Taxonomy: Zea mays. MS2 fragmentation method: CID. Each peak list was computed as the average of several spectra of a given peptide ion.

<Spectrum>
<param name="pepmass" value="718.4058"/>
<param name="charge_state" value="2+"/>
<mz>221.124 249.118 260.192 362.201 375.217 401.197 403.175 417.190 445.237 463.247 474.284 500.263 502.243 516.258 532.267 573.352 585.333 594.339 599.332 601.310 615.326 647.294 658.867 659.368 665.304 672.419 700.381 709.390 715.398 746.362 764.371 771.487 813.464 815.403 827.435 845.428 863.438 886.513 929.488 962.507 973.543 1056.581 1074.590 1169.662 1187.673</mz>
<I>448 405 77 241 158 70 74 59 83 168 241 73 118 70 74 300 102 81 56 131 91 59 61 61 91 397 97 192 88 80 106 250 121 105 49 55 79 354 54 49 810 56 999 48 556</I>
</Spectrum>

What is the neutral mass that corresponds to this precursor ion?
1434.797 Da, i.e. (m/z − 1.00728) × 2.

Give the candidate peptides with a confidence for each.
TFLTSDVVVVDIK, near certain

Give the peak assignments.
1074.59: y10
973.54: y9
1187.67: y11
221.12: a2
249.12: b2
672.42: y6
886.51: y8
573.35: y5
771.49: y7
362.20: b3
474.28: y4
709.39: precursor-18^2
463.25: b4
375.22: y3
764.37: b7
585.33: y11-18^2
665.30: b6
445.24: b4-18
594.34: y11^2
746.36: b7-18
863.44: b8
260.19: y2
532.27: b5-18
403.18: internal TSDV
401.20: internal SDVV
659.37: y12-18^2 M+1
658.87: y12-18^2
417.19: internal LTSD
647.29: b6-18
1056.58: y10-18
845.43: b8-18
962.51: b9
1169.66: y11-18

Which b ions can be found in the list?
b2, b3, b4, b6, b7, b8 and b9.

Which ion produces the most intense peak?
The identity of the m/z 1074.590 peak is y10: the last 10 residues (TSDVVVVDIK), charge 1+.